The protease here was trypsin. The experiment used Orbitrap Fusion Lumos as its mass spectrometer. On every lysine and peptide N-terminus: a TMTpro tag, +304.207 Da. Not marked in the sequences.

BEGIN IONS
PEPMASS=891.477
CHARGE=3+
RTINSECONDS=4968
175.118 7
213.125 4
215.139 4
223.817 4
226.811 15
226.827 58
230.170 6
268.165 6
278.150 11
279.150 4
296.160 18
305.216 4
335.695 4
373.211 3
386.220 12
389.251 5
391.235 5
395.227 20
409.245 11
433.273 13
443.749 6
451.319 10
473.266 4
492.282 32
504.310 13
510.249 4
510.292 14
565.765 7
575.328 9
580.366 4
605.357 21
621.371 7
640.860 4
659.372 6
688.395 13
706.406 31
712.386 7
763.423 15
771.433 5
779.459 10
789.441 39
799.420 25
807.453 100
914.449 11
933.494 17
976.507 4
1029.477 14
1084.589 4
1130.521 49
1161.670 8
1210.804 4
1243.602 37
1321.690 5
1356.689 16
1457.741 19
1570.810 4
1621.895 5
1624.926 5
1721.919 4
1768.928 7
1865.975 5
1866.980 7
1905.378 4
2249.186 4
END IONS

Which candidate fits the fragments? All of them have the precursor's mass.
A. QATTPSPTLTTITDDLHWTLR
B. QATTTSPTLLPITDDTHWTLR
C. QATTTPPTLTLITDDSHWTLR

C fits best. Compare the matched b and y ions: 8 for A, 11 for B and 21 for C.

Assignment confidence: 99%
Assigned peaks:
* 175.118 = y_1
* 389.251 = y_3
* 575.328 = y_4
* 712.386 = y_5
* 799.420 = y_6
* 914.449 = y_7
* 1029.477 = y_8
* 1130.521 = y_9
* 565.765 = y_9++
* 1243.602 = y_10
* 1356.689 = y_11
* 1457.741 = y_12
* 1570.810 = y_13
* 1768.928 = y_15
* 1865.975 = y_16
* 933.494 = y_16++
* 433.273 = b_1
* 504.310 = b_2
* 605.357 = b_3
* 706.406 = b_4
* 807.453 = b_5
* 688.395 = b_4-H2O
* 789.441 = b_5-H2O
* 1084.589 = b_8-H2O
* 779.459 = a_5
* 215.139 = TL internal
* 278.150 = TPP-H2O internal
* 296.160 = TPP internal
* 409.245 = PPTL internal
* 510.292 = PPTLT internal
* 305.216 = cleaved tag
* 1866.980 = y_16 isotope